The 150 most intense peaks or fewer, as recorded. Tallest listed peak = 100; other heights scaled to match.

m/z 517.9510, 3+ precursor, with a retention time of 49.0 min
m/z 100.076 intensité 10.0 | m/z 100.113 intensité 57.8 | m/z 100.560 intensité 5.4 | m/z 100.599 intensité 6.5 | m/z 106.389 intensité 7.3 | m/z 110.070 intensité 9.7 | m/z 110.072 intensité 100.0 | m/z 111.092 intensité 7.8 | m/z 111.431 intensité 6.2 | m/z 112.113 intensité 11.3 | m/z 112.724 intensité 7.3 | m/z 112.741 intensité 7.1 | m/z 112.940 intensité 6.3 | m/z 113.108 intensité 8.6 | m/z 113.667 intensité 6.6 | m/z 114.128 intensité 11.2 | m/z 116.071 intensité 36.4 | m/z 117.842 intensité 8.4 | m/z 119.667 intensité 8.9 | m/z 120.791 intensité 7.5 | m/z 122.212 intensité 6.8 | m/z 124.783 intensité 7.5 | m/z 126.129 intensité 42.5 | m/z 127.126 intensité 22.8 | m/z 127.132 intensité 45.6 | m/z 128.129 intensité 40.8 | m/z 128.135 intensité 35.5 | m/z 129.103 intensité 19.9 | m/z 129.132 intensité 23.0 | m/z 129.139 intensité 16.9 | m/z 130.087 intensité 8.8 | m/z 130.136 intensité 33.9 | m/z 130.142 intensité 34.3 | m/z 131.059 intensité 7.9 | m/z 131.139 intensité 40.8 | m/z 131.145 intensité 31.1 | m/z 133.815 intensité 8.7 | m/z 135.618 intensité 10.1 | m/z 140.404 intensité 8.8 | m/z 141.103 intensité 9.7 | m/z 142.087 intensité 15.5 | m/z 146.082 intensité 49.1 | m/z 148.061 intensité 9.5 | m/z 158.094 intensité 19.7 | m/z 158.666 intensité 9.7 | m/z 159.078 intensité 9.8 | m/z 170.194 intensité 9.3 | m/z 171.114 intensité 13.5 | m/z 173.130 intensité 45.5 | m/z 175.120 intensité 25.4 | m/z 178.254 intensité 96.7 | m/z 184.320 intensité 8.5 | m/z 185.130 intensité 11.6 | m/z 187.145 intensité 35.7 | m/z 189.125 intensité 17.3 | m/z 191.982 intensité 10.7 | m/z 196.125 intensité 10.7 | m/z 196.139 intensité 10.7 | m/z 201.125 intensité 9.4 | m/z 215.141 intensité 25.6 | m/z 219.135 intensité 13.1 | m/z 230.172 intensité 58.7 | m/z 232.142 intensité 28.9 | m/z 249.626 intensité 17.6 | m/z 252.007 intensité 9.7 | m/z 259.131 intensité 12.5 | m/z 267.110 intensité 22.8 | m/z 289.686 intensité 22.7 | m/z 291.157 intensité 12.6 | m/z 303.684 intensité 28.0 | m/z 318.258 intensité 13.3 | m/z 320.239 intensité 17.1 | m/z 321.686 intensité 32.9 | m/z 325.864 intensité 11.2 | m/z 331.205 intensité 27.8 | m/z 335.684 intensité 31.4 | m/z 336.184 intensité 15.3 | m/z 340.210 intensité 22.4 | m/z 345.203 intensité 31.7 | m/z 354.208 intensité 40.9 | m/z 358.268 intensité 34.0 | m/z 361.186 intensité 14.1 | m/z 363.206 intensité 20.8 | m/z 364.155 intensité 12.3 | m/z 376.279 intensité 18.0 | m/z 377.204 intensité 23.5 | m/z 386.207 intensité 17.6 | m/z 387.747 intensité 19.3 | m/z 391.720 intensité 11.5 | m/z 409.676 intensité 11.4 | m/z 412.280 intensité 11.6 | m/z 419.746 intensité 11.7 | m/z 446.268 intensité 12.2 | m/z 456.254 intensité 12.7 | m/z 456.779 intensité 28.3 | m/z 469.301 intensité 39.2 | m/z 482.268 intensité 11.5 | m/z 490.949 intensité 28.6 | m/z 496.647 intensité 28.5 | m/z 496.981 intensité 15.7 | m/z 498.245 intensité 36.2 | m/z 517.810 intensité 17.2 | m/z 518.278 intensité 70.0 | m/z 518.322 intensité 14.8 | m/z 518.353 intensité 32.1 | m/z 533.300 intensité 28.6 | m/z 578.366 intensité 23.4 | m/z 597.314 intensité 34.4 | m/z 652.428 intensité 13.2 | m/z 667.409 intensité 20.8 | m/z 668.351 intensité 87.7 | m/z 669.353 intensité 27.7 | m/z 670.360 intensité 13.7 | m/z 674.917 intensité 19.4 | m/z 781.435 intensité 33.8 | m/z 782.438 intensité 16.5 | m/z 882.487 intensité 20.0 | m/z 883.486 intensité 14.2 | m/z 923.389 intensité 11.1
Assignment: (+229.16)-M(+15.99)VGHTIAVHEGR
Conf.: 0.99
Molecular formula: C63[13C]4H111N20[15N]O19S
Monoisotopic mass: 1550.8190 Da
Protein: Small ribosomal subunit protein uS19 (rpsS, B8G1X0)
Location: 44-55
Organism: Desulfitobacterium hafniense
Residues the ladder does not order: V2-G3
Ions assigned:
- 175.120: y1
- 232.142: y2
- 361.186: y3
- 498.245: y4
- 249.626: y4^2
- 597.314: y5
- 668.351: y6
- 781.435: y7
- 882.487: y8
- 377.204: b1
- 533.300: b3
- 335.684: b4^2
- 386.207: b5^2
- 158.094: y1-17
- 412.280: b2-64
- 469.301: b3-64
- 110.072: H immonium
- 230.172: intact tag
- 126.129: tag reporter
- 127.126: tag reporter
- 127.132: tag reporter
- 128.129: tag reporter
- 128.135: tag reporter
- 129.132: tag reporter
- 129.139: tag reporter
- 130.136: tag reporter
- 130.142: tag reporter
- 131.139: tag reporter
- 131.145: tag reporter
- 336.184: b4^2 iso1
- 669.353: y6 iso1
- 670.360: y6 iso2
- 782.438: y7 iso1
- 883.486: y8 iso1

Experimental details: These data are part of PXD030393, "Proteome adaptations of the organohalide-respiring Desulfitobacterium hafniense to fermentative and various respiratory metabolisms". Sampled organism(s): Desulfitobacterium hafniense DCB-2. The peptides result from digestion with trypsin. Spectra were recorded on Orbitrap Fusion Lumos using HCD fragmentation.